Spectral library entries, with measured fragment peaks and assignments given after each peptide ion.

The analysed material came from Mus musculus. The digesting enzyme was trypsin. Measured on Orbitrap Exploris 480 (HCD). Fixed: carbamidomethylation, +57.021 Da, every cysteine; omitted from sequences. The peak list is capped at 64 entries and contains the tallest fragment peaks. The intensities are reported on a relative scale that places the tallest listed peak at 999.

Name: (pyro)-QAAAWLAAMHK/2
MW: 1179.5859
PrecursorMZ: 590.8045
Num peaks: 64
110.0713 597 imm H
120.0808 259
129.1023 601 y1-H2O
130.0863 234 y1-NH3
136.0757 267
147.1128 419 y1
159.0915 592 imm W
169.0976 113
185.1649 999
199.1807 184
213.1599 786
223.1554 225
226.1181 79 a3
227.1756 98
249.1598 140
251.1503 134
254.1149 169 b3
258.1231 80
275.2081 147
283.1421 215
284.1721 135 y2
288.2036 84
297.1577 147 a4
325.1509 262 b4
326.2435 179
341.2175 268
368.2293 133
428.7282 87 y7^2
476.9212 76
483.2362 121 a5
486.2471 165 y4
495.2931 556
505.2918 157
511.2296 280 b5
533.2870 153
534.7320 208
542.2703 97
545.3428 292
557.2881 490 y5
626.3369 167
627.3320 108
630.8353 79
646.3688 84
670.3704 602 y6
682.3347 121
714.8779 720
727.4548 132
740.3793 321
741.3786 424
742.3677 159
745.4618 82
761.3732 155
783.3900 132
816.4971 441
853.4581 252
854.4648 525
856.4580 306 y7
896.4765 125
904.4551 115
966.5519 246
967.5474 999
1033.5463 211
1034.5314 145
1066.6042 106
Match confidence: 90%

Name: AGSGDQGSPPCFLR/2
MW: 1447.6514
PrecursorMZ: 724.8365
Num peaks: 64
110.0714 36
129.0660 67 b2
129.1022 79
145.0611 24 internal-GS
147.0767 36
147.1130 30
175.1192 75 y1
216.0985 31 b3
221.1291 52
244.0928 20 internal-DQ
255.1086 33 b4-H2O
260.0883 47 internal-SGD
273.1197 21 b4
288.2039 38 y2
290.0809 22
301.1144 20 internal-GDQ
317.1093 34 internal-GSGD
370.1364 73 b5-H2O
388.1470 102 b5
395.2074 95
405.1739 26
435.2717 34 y3
445.1709 28
481.1690 26
498.1940 37 b6-H2O
516.2013 31 b6
522.2612 26 y9-H2O^2
555.2089 29
579.7928 26
595.3042 25 y4
607.2112 20
624.2377 35
625.2230 44
628.9293 22
642.2489 71 b8-H2O
643.2436 29
660.2555 43 b8
692.3554 117 y5
707.3268 24
715.3276 24
715.8204 75
718.3289 23
762.3855 33
772.3748 36 y6-NH3
789.4083 999 y6
858.4859 21
876.4412 173 y7
891.4279 27
910.8865 20
915.4532 28 y8-H2O
933.4624 487 y8
942.8830 32
943.4011 28
973.5231 20
1012.4249 31
1044.4957 62 y9-NH3
1061.5276 167 y9
1074.5802 40
1173.6621 38
1176.5500 57 y10
1179.5476 21
1199.5162 22
1233.5785 34 y11
1320.6934 26
Match confidence: 99%

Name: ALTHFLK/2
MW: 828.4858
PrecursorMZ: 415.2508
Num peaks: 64
110.0713 302 imm H
120.0806 147 imm F
129.0662 46
129.1022 342 y1-H2O
130.0661 44
130.0864 224 y1-NH3
133.0425 37
136.0758 72
147.1129 391 y1
157.1167 33
157.1336 999 a2
159.0919 79
166.0612 43
175.1193 67
185.1284 280 b2
185.1638 87
187.1447 52 internal-LT-CO
197.1285 34 internal-LT-H2O
201.1242 41
204.1349 31
213.1596 33
215.1395 55 internal-LT
239.1142 197 internal-TH
242.1499 52
246.1278 55
258.1447 32
260.1976 77 y2
272.6671 38 y4^2
276.1561 45
285.1366 114 internal-HF
314.1853 32 y5-H2O^2
323.1901 203 y5^2
352.2023 49
370.7260 49 y6-H2O^2
379.7319 168 y6^2
386.1824 274 internal-THF
398.2183 56 internal-HFL
406.2469 162 precursor-H2O^2
407.2661 214 y3
413.1257 36
423.2362 46 b4
426.2104 39
471.2686 32
499.2636 153 internal-LTHF
516.2898 32
517.2936 53
518.2823 67
542.3082 45 a5
544.3231 185 y4
570.3044 87 b5
580.3108 38
589.3218 125
612.3431 36
615.3599 37
616.3596 123
617.3484 30
627.3573 56 y5-H2O
645.3723 786 y5
683.3914 38 b6
702.4014 72
717.3470 44
729.4482 33
758.4522 93 y6
806.4464 52
Match confidence: 99%

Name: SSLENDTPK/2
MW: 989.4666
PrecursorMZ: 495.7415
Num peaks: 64
115.0868 112
120.0809 185
129.0666 150
129.1024 537 y1-H2O
130.0864 401 y1-NH3
147.0767 451 a2
147.1132 296 y1
157.1334 136
173.1287 208
175.0713 368 b2
201.1234 116
215.1390 111
244.1656 454 y2
270.1452 243 b3-H2O
345.2123 121 y3
408.7092 149 y7^2
483.6333 121
483.7573 310
483.8835 310
486.7297 109
489.5144 186
497.5496 116
505.6945 251
505.8387 300
509.6958 207
509.8409 439
509.9807 210
510.1269 164
512.2744 174
513.8479 132
516.1314 151
516.2770 112
528.1355 228
531.7033 156
531.8505 371
531.9918 247
534.1403 163
534.2821 286
534.4219 207
534.5681 136
534.7090 110
538.1454 119
538.2880 215
538.5728 158
546.2829 173
574.2828 453 y5
575.2957 131
579.7971 139
580.1326 113
582.3028 110
582.4620 121
587.1396 255
587.3069 160
587.4747 128
594.6467 150
612.6372 134
612.8171 175
620.3179 207
685.3187 181 y6-H2O
703.3261 999 y6
735.3445 121
816.4112 652 y7
849.3846 125
903.4429 145 y8
Match confidence: 99%